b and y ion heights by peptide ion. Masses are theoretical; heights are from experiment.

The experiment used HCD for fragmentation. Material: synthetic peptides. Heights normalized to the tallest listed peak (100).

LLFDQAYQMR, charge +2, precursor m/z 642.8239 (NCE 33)
175.119=100 "y1"
227.175=35 "b2"
306.159=9 "y2"
597.281=19 "y4"
668.318=13 "y5"
796.377=24 "y6"
911.404=27 "y7"
1058.472=46 "y8"
1171.556=7 "y9"

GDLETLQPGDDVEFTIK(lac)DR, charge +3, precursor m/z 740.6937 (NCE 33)
173.056=5 "b2"
175.119=38 "y1"
286.140=19 "b3"
290.146=22 "y2"
302.177=5 "y4^2"
415.182=13 "b4"
426.235=4 "y6^2"
490.262=72 "y3"
516.230=15 "b5"
603.346=63 "y4"
629.314=21 "b6"
704.394=92 "y5"
732.354=44 "y12^2"
757.373=16 "b7"
851.462=100 "y6"
980.505=92 "y7"
1079.573=23 "y8"
1141.501=3 "b11"
1194.600=11 "y9"
1309.627=9 "y10"
1366.649=18 "y11"
1369.612=4 "b13"
1463.701=17 "y12"

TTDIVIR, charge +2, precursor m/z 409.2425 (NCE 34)
175.119=45 "y1"
203.103=14 "b2"
250.681=1 "y4^2"
288.203=16 "y2"
318.130=7 "b3"
387.271=38 "y3"
431.214=1 "b4"
500.355=60 "y4"
615.382=100 "y5"
716.430=20 "y6"

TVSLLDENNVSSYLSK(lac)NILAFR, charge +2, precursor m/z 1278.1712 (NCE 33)
175.119=25 "y1"
201.123=37 "b2"
288.155=24 "b3"
322.187=21 "y2"
393.224=34 "y3"
401.239=10 "b4"
506.309=33 "y4"
514.324=4 "b5"
619.393=10 "y5"
629.350=3 "b6"
733.436=25 "y6"
758.393=2 "b7"
933.552=18 "y7"
1020.584=54 "y8"
1085.547=6 "b10"
1133.668=34 "y9"
1172.579=1 "b11"
1296.731=22 "y10"
1383.763=31 "y11"
1470.795=100 "y12"
1569.864=22 "y13"
1683.906=16 "y14"
1797.949=16 "y15"
1926.992=7 "y16"

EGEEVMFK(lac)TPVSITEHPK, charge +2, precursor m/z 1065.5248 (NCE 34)
147.113=100 "y1"
244.166=34 "y2"
316.114=48 "b3"
381.224=24 "y3"
445.157=27 "b4"
544.225=15 "b5"
822.334=63 "b7"
1007.552=67 "y9"
1108.600=81 "y10"
1308.716=34 "y11"
1455.784=23 "y12"
1586.825=37 "y13"